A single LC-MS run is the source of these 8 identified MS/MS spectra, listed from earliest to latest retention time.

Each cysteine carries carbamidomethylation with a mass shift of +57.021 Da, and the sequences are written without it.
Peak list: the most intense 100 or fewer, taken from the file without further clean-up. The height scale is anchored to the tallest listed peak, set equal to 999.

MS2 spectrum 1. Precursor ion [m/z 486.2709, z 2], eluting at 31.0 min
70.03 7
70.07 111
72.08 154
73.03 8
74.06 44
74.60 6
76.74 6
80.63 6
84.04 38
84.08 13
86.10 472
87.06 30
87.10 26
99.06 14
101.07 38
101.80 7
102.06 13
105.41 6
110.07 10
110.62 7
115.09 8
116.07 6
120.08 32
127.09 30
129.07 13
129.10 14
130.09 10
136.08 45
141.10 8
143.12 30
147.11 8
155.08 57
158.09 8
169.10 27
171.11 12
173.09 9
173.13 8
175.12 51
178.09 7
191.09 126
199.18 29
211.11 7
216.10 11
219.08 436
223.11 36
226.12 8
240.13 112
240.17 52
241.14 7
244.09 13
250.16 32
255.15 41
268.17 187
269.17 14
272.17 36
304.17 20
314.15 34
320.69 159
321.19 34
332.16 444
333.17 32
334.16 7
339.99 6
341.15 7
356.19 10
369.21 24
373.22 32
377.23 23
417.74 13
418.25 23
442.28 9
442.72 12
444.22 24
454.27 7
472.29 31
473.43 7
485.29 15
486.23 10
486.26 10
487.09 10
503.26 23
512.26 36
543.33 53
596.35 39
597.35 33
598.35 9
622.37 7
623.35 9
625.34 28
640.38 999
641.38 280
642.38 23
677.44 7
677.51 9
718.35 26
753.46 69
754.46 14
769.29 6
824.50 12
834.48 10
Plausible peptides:
1. M[Oxidation]ALPAVTPR (0.99)
Modifications: oxidation on M1; Measured neutral mass: 970.527 Da
Peaks accounted for:
175.12: y1+
272.17: y2+
373.22: y3+
472.29: y4+
543.33: y5+
640.38: y6+
320.69: y6++
753.46: y7+
377.23: y7++
824.50: y8+
219.08: b2+
332.16: b3+
158.09: y1-NH3+
255.15: y2-NH3+
356.19: y3-NH3+
622.37: y6-H2O+
623.35: y6-NH3+
155.08: b2-CH4SO+
268.17: b3-CH4SO+
314.15: b3-H2O+
191.09: a2+
304.17: a3+
141.10: int(PA-CO)
143.12: int(AV-CO)
169.10: int(PA)
171.11: int(AV)
369.21: int(PAVT)
70.07: immonium P
72.08: immonium V
74.06: immonium T
86.10: immonium L/I
87.10: immonium L/I 13C
269.17: b3-CH4SO+ 13C
321.19: y6++ 13C
333.17: b3+ 13C
641.38: y6+ 13C
642.38: y6+ 13C2
754.46: y7+ 13C

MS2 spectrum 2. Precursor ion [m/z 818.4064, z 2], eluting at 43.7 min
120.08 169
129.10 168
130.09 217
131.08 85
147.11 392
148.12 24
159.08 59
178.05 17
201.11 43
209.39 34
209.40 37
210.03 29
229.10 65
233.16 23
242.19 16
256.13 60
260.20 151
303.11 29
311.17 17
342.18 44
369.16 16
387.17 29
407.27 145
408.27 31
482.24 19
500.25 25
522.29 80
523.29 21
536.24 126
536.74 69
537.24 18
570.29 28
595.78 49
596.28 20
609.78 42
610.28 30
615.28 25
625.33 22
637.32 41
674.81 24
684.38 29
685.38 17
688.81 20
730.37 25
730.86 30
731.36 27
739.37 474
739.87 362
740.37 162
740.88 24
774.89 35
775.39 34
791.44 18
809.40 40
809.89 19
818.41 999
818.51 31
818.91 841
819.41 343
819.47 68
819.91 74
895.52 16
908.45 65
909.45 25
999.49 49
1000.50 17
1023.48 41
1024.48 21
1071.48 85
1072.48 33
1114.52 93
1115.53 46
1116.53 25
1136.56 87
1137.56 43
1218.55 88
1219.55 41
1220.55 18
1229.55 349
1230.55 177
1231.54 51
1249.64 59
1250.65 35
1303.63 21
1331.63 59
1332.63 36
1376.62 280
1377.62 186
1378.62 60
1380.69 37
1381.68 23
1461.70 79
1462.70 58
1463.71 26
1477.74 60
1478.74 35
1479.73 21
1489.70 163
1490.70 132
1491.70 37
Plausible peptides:
1. SAPMLLDRDDDFIK (0.99)
Modifications: none; Measured neutral mass: 1634.798 Da
Peaks accounted for:
147.11: y1+
260.20: y2+
407.27: y3+
522.29: y4+
637.32: y5+
908.45: y7+
1023.48: y8+
1136.56: y9+
1249.64: y10+
625.33: y10++
1380.69: y11+
1477.74: y12+
739.37: y12++
774.89: y13++
159.08: b2+
256.13: b3+
387.17: b4+
500.25: b5+
999.49: b9+
1114.52: b10+
1229.55: b11+
615.28: b11++
1376.62: b12+
688.81: b12++
1489.70: b13+
129.10: y1-H2O+
130.09: y1-NH3+
242.19: y2-H2O+
730.37: y12-H2O++
730.86: y12-NH3++
369.16: b4-H2O+
482.24: b5-H2O+
131.08: a2+
1461.70: a13+
809.40: precursor-H2O++
818.41: precursor++
201.11: int(PM-CO)
229.10: int(PM)
342.18: int(PML)
570.29: int(PMLLD)
120.08: immonium F
148.12: y1+ 13C
408.27: y3+ 13C
523.29: y4+ 13C
731.36: y12-NH3++ 13C
739.87: y12++ 13C
740.37: y12++ 13C2
740.88: y12++ 13C3
775.39: y13++ 13C
809.89: precursor-H2O++ 13C
818.91: precursor++ 13C
819.41: precursor++ 13C2
819.91: precursor++ 13C3
909.45: y7+ 13C
1000.50: b9+ 13C
1024.48: y8+ 13C
1115.53: b10+ 13C
1116.53: b10+ 13C2
1137.56: y9+ 13C
1230.55: b11+ 13C
1231.54: b11+ 13C2
1250.65: y10+ 13C
1377.62: b12+ 13C
1378.62: b12+ 13C2
1381.68: y11+ 13C
1462.70: a13+ 13C
1463.71: a13+ 13C2
1478.74: y12+ 13C
1479.73: y12+ 13C2
1490.70: b13+ 13C
1491.70: b13+ 13C2

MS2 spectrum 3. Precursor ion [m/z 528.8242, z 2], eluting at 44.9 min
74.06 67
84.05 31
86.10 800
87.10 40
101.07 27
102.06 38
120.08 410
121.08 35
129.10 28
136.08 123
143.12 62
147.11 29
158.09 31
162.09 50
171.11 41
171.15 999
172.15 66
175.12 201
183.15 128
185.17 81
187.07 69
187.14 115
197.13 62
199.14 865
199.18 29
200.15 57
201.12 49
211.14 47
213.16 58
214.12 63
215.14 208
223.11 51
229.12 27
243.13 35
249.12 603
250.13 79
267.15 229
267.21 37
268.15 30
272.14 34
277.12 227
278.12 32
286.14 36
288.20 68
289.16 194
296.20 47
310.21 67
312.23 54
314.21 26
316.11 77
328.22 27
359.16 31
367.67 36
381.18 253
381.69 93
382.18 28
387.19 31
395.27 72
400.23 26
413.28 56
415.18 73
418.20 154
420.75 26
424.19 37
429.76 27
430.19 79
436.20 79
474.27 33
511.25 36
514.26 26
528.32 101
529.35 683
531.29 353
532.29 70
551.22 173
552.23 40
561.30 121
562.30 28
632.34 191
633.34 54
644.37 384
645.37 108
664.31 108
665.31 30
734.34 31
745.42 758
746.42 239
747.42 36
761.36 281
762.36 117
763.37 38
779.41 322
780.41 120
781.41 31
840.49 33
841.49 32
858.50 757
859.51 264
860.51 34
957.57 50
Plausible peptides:
1. VVITLLENR (0.99)
Modifications: none; Measured neutral mass: 1055.634 Da
Peaks accounted for:
175.12: y1+
289.16: y2+
418.20: y3+
531.29: y4+
644.37: y5+
745.42: y6+
858.50: y7+
429.76: y7++
957.57: y8+
199.14: b2+
312.23: b3+
413.28: b4+
158.09: y1-NH3+
272.14: y2-NH3+
514.26: y4-NH3+
840.49: y7-H2O+
841.49: y7-NH3+
420.75: y7-H2O++
395.27: b4-H2O+
171.15: a2+
185.17: int(VI-CO)
187.14: int(IT-CO)
197.13: int(IT-H2O)
213.16: int(VI)
215.14: int(IT)
243.13: int(LE)
296.20: int(VIT-H2O)
310.21: int(ITL-H2O)
314.21: int(VIT)
328.22: int(ITL)
74.06: immonium T
84.05: immonium E-H2O
86.10: immonium L/I
102.06: immonium E
87.10: immonium L/I 13C
172.15: a2+ 13C
200.15: b2+ 13C
532.29: y4+ 13C
645.37: y5+ 13C
746.42: y6+ 13C
747.42: y6+ 13C2
859.51: y7+ 13C
860.51: y7+ 13C2
Likely also present: FFPLDTCR [z=2] - y3+ 436.20, y4+ 551.22, y5+ 664.31, y6+ 761.36

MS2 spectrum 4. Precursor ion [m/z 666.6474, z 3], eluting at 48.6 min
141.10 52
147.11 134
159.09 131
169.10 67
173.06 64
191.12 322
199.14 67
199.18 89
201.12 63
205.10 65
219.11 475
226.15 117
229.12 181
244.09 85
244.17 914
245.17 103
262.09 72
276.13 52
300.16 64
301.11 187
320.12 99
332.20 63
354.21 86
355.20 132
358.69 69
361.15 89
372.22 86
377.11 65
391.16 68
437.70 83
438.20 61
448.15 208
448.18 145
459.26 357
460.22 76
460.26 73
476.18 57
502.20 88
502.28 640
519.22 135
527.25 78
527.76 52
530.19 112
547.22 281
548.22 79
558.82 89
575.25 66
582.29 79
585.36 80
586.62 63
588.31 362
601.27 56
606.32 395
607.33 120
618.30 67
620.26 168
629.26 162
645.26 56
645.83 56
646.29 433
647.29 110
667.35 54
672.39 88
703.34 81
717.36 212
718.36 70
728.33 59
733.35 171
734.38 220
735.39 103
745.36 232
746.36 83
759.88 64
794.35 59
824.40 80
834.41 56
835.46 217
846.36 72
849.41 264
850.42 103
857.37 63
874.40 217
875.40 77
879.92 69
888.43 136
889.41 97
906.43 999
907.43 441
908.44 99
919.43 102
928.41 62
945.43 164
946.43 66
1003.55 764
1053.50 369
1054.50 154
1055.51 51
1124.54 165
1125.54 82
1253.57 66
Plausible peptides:
1. ADNM[Oxidation]VVVEAFGDQFSQPK (0.99)
Modifications: oxidation on M4; Measured neutral mass: 1996.920 Da
Peaks accounted for:
147.11: y1+
244.17: y2+
372.22: y3+
459.26: y4+
606.32: y5+
734.38: y6+
849.41: y7+
906.43: y8+
1053.50: y9+
527.25: y9++
1124.54: y10+
1253.57: y11+
301.11: b3+
448.15: b4+
547.22: b5+
646.29: b6+
745.36: b7+
874.40: b8+
945.43: b9+
226.15: y2-H2O+
354.21: y3-H2O+
355.20: y3-NH3+
588.31: y5-H2O+
717.36: y6-NH3+
358.69: y6-H2O++
888.43: y8-H2O+
889.41: y8-NH3+
530.19: b5-NH3+
582.29: b6-CH4SO+
629.26: b6-NH3+
728.33: b7-NH3+
857.37: b8-NH3+
928.41: b9-NH3+
519.22: a5+
618.30: a6+
173.06: int(GD)
191.12: int(AF-CO)
199.14: int(VV)
201.12: int(VE-CO)
205.10: int(FG)
219.11: int(AF)
229.12: int(VE)
244.09: int(DQ)
262.09: int(NM[Oxidation])
276.13: int(QF)
300.16: int(VEA)
320.12: int(FGD)
361.15: int(NM[Oxidation]V)
377.11: int(DNM[Oxidation])
391.16: int(DQF)
448.18: int(FGDQ)
460.22: int(NM[Oxidation]VV)
476.18: int(DNM[Oxidation]V)
245.17: y2+ 13C
460.26: y4+ 13C
527.76: y9++ 13C
548.22: b5+ 13C
607.33: y5+ 13C
647.29: b6+ 13C
718.36: y6-NH3+ 13C
735.39: y6+ 13C
746.36: b7+ 13C
850.42: y7+ 13C
875.40: b8+ 13C
907.43: y8+ 13C
908.44: y8+ 13C2
946.43: b9+ 13C
1054.50: y9+ 13C
1055.51: y9+ 13C2
1125.54: y10+ 13C

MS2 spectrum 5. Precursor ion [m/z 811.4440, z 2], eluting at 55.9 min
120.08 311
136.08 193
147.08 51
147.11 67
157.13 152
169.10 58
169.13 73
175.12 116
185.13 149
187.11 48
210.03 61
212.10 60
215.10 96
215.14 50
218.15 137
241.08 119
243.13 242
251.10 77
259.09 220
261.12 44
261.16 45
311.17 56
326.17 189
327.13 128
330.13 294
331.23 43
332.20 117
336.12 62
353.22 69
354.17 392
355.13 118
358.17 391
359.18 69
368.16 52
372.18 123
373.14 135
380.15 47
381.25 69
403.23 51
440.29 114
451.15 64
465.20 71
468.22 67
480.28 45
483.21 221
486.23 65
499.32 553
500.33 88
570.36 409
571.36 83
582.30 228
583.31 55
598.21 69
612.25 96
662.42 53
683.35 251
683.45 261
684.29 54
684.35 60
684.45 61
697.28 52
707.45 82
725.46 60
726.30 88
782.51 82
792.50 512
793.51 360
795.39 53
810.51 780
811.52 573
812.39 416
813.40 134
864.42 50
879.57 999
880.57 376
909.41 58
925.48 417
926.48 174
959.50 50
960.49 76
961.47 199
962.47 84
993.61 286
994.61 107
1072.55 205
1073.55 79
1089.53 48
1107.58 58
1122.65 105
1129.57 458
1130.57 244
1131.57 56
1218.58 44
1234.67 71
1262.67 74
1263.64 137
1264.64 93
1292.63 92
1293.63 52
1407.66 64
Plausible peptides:
1. QEIEENPVLAPAIAK (0.99)
Modifications: none; Measured neutral mass: 1620.873 Da
Peaks accounted for:
147.11: y1+
218.15: y2+
331.23: y3+
499.32: y5+
570.36: y6+
683.45: y7+
782.51: y8+
879.57: y9+
440.29: y9++
993.61: y10+
1122.65: y11+
1234.67: y12-NH3+
241.08: b2-NH3+
354.17: b3-NH3+
483.21: b4-NH3+
612.25: b5-NH3+
726.30: b6-NH3+
311.17: int(NPV)
353.22: int(LAPA)
355.13: int(EEN-H2O)
372.18: int(EIE)
373.14: int(EEN)
381.25: int(PVLA)
500.33: y5+ 13C
571.36: y6+ 13C
684.45: y7+ 13C
880.57: y9+ 13C
994.61: y10+ 13C

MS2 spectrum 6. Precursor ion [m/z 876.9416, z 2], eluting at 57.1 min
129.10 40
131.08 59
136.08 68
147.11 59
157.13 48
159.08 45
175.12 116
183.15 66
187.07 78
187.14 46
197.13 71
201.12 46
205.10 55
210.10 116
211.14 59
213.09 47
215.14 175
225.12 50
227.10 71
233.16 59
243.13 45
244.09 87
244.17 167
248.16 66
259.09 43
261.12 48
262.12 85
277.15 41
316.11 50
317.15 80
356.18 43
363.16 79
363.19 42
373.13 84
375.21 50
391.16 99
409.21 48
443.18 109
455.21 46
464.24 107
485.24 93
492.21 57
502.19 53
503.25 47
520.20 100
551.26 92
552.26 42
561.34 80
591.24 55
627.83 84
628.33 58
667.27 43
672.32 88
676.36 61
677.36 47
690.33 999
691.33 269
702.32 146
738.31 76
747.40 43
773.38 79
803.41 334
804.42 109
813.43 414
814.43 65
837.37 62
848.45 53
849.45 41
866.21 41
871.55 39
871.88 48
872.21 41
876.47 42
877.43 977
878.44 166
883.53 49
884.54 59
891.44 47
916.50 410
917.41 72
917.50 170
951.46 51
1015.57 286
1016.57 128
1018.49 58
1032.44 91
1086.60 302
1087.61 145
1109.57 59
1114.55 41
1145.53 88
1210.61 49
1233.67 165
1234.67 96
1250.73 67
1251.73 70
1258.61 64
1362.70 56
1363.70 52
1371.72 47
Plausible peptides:
1. FGGEEFAVLLPETDTK (0.99)
Modifications: none; Measured neutral mass: 1751.869 Da
Peaks accounted for:
147.11: y1+
248.16: y2+
363.19: y3+
464.24: y4+
690.33: y6+
803.41: y7+
916.50: y8+
1015.57: y9+
1086.60: y10+
1233.67: y11+
1362.70: y12+
205.10: b2+
262.12: b3+
391.16: b4+
520.20: b5+
667.27: b6+
738.31: b7+
837.37: b8+
129.10: y1-H2O+
672.32: y6-H2O+
502.19: b5-H2O+
363.16: a4+
492.21: a5+
159.08: int(GE-CO)
183.15: int(LP-CO)
187.07: int(GE)
211.14: int(LP)
227.10: int(PE)
244.09: int(GGE)
259.09: int(EE)
316.11: int(GEE)
373.13: int(GGEE)
443.18: int(PETD)
691.33: y6+ 13C
804.42: y7+ 13C
917.50: y8+ 13C
1016.57: y9+ 13C
1087.61: y10+ 13C
1234.67: y11+ 13C
1363.70: y12+ 13C

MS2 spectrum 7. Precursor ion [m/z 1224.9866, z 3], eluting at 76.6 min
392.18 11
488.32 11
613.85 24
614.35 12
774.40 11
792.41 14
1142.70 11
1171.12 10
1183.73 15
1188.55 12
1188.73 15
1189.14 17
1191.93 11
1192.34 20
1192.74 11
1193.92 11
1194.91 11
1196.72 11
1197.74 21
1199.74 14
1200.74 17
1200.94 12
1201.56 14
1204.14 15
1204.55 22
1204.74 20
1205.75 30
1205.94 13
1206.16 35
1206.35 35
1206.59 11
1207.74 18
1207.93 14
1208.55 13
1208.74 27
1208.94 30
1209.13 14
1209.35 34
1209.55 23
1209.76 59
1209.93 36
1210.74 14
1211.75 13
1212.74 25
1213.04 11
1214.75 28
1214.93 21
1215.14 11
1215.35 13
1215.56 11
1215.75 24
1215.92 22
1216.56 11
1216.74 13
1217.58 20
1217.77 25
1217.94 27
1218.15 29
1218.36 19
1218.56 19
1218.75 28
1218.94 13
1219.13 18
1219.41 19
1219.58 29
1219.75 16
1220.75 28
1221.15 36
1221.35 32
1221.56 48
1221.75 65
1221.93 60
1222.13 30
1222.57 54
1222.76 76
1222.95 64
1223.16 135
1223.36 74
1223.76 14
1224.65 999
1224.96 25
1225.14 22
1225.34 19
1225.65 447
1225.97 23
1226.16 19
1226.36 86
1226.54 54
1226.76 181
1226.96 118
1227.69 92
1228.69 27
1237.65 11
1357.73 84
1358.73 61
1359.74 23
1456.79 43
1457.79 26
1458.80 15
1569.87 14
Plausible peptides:
1. YLDVTSLLQGFGPLQAQGNTLVMPNTNAQILTVR (0.90)
Modifications: none; Measured neutral mass: 3671.938 Da
Peaks accounted for:
488.32: y4+
613.85: y11++
1357.73: y12+
1456.79: y13+
1569.87: y14+
392.18: b3+
792.41: b7+
1237.65: b11+
774.40: b7-H2O+
614.35: y11++ 13C
1358.73: y12+ 13C
1359.74: y12+ 13C2
1457.79: y13+ 13C
1458.80: y13+ 13C2

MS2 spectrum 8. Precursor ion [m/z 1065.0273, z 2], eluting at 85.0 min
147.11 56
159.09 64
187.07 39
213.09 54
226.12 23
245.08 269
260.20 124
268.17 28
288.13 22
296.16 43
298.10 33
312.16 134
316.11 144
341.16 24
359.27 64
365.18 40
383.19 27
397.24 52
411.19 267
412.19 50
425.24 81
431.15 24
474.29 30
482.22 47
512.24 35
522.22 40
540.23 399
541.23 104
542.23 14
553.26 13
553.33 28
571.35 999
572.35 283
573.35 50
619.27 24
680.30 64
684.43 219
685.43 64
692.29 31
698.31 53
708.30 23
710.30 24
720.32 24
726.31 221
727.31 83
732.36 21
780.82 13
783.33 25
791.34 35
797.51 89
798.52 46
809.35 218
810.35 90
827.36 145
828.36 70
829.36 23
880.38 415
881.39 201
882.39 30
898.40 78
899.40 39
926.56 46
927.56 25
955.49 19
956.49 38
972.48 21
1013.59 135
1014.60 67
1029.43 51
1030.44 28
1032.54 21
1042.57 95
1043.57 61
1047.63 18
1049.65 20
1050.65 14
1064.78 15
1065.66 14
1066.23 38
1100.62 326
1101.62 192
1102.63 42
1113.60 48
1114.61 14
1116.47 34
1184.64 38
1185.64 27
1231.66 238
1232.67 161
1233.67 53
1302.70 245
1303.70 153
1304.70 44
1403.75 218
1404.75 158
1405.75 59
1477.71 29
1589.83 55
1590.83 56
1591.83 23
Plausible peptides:
1. [Gln->pyro-Glu]-QLADEWTAMSSELLPDVLK (0.99)
Modifications: cyclisation to pyroglutamate on the N-terminus; Measured neutral mass: 2128.040 Da
Peaks accounted for:
147.11: y1+
260.20: y2+
359.27: y3+
474.29: y4+
571.35: y5+
684.43: y6+
797.51: y7+
926.56: y8+
1013.59: y9+
1100.62: y10+
1231.66: y11+
1302.70: y12+
1403.75: y13+
1589.83: y14+
296.16: b3+
411.19: b4+
540.23: b5+
726.31: b6+
827.36: b7+
898.40: b8+
1029.43: b9+
1116.47: b10+
553.33: y5-H2O+
522.22: b5-H2O+
708.30: b6-H2O+
809.35: b7-H2O+
880.38: b8-H2O+
268.17: a3+
383.19: a4+
512.24: a5+
698.31: a6+
187.07: int(AD)
213.09: int(PD)
245.08: int(DE)
288.13: int(WT)
298.10: int(ADE-H2O)
312.16: int(PDV)
316.11: int(ADE)
425.24: int(LPDV)
431.15: int(DEW)
159.09: immonium W
412.19: b4+ 13C
541.23: b5+ 13C
542.23: b5+ 13C2
572.35: y5+ 13C
573.35: y5+ 13C2
685.43: y6+ 13C
727.31: b6+ 13C
798.52: y7+ 13C
810.35: b7-H2O+ 13C
828.36: b7+ 13C
829.36: b7+ 13C2
881.39: b8-H2O+ 13C
882.39: b8-H2O+ 13C2
899.40: b8+ 13C
927.56: y8+ 13C
1014.60: y9+ 13C
1030.44: b9+ 13C
1101.62: y10+ 13C
1102.63: y10+ 13C2
1232.67: y11+ 13C
1233.67: y11+ 13C2
1303.70: y12+ 13C
1304.70: y12+ 13C2
1404.75: y13+ 13C
1405.75: y13+ 13C2
1590.83: y14+ 13C
1591.83: y14+ 13C2

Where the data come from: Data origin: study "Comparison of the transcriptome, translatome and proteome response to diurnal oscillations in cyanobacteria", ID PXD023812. The sample derives from Synechocystis sp. PCC 6803 substr. GT-I. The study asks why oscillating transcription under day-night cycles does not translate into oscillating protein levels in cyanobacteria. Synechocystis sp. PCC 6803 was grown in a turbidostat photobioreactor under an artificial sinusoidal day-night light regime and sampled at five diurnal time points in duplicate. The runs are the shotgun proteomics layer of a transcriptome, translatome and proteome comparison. Cleavage enzyme: trypsin. Instrument: Q Exactive HF (fragmentation by HCD).